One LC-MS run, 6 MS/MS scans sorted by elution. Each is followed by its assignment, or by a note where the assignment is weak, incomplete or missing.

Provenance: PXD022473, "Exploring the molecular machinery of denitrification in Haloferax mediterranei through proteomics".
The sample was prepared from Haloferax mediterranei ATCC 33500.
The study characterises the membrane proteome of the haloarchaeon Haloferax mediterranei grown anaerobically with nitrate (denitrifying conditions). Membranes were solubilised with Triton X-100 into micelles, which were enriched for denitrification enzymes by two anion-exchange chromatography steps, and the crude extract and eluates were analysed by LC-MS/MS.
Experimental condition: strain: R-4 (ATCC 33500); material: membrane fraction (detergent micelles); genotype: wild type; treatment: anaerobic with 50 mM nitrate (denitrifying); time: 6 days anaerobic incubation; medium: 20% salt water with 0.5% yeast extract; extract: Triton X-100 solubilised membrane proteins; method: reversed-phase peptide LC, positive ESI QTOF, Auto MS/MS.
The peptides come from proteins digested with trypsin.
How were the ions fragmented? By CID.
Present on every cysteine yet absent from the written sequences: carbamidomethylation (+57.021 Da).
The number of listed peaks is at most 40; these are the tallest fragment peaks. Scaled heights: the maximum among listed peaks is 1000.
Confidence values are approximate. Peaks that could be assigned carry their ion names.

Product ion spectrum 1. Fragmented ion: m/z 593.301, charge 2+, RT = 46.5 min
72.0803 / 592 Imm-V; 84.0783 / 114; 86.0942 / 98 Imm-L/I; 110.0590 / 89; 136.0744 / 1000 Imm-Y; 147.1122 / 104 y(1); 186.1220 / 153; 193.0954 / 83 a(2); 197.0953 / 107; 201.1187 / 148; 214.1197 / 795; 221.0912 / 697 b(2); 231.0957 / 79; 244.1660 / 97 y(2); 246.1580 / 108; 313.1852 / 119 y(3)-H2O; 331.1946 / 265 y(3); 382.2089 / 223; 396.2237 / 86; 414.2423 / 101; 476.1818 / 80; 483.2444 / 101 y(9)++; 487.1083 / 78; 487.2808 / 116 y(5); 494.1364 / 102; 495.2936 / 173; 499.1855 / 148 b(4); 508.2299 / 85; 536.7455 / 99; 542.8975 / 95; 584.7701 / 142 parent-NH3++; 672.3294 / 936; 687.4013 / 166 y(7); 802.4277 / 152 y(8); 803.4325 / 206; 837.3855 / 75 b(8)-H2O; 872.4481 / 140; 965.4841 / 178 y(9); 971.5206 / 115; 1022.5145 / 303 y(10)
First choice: YGYDSLGVSPK, probable

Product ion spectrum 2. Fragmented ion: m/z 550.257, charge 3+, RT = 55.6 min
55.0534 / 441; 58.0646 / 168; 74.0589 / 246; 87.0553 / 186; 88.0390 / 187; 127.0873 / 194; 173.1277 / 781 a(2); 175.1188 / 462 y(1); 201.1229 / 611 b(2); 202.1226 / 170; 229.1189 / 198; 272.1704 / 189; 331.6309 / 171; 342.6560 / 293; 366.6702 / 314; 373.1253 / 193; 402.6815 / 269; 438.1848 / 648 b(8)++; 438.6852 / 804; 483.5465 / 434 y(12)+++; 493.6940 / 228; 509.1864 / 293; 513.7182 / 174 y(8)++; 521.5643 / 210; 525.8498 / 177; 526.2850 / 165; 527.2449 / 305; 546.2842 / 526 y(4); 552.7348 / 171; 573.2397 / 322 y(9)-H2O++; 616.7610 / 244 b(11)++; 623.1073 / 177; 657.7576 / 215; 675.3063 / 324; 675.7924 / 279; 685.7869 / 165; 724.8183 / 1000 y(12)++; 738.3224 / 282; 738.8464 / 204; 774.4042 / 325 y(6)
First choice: SIVGEHVDVEELER and a calcium ion in place of two protons (+37.947 Da), position not fixed by the fragments, possible

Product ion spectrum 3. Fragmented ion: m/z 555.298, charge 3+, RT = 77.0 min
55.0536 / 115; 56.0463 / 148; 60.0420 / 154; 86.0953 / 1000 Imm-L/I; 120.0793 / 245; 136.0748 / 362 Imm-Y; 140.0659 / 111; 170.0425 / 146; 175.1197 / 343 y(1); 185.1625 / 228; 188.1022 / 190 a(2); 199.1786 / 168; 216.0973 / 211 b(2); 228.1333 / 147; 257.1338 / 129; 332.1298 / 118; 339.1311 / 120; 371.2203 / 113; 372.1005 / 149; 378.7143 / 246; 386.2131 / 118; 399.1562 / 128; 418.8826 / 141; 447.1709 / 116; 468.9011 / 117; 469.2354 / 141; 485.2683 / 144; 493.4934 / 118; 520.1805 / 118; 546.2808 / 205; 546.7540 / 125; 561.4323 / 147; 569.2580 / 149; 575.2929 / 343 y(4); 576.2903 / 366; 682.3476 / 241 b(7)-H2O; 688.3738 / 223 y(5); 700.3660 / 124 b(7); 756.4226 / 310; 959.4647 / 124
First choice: NTAVNLSYILDK(carb)NR, possible

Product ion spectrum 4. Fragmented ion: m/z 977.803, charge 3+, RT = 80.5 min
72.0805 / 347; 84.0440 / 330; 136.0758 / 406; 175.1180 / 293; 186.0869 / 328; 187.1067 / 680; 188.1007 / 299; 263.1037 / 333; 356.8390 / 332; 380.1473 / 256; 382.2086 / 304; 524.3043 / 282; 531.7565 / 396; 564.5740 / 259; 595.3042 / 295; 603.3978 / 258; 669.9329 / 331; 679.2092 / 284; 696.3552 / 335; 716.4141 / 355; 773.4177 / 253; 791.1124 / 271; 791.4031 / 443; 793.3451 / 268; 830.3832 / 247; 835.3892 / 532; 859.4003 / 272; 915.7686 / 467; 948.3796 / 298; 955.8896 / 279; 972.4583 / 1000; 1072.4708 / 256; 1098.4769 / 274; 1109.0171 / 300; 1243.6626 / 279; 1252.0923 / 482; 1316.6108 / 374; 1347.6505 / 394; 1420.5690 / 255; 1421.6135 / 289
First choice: no confident match

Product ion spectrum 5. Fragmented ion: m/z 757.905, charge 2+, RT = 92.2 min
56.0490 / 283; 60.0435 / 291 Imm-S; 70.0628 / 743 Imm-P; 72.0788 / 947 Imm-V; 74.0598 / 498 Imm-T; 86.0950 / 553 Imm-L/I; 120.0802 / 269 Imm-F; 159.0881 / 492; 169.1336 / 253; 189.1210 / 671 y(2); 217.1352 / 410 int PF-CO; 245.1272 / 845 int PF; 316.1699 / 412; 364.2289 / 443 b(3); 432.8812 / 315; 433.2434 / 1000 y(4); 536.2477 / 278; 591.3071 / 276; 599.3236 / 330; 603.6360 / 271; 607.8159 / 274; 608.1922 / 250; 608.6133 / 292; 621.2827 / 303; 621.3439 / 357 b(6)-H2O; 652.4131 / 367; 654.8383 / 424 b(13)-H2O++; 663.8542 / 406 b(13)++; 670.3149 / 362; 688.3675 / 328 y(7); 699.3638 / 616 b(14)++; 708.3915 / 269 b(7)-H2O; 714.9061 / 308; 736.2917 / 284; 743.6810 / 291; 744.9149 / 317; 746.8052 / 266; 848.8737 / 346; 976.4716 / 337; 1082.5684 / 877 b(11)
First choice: LHIAGFSTGPTPFAV, possible

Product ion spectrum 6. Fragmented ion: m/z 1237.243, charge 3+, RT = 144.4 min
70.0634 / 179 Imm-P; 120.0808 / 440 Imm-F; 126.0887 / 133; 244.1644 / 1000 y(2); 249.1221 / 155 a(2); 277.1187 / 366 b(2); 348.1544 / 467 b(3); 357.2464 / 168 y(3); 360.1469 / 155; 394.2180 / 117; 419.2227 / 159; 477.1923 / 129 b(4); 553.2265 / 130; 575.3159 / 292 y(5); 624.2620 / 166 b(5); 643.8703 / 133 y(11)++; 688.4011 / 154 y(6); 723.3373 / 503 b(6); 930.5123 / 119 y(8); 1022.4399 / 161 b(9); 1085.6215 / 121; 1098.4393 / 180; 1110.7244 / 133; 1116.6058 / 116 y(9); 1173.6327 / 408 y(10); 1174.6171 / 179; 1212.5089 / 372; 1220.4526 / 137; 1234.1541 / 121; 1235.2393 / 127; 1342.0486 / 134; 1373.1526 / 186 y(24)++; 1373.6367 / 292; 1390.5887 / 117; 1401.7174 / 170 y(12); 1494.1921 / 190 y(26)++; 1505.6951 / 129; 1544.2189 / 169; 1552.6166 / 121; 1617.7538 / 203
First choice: FEAEFVNQGFDSDQSIEETLDIGWELLSMLPK + a sodium ion in place of a proton (+21.982 Da) (site open), possible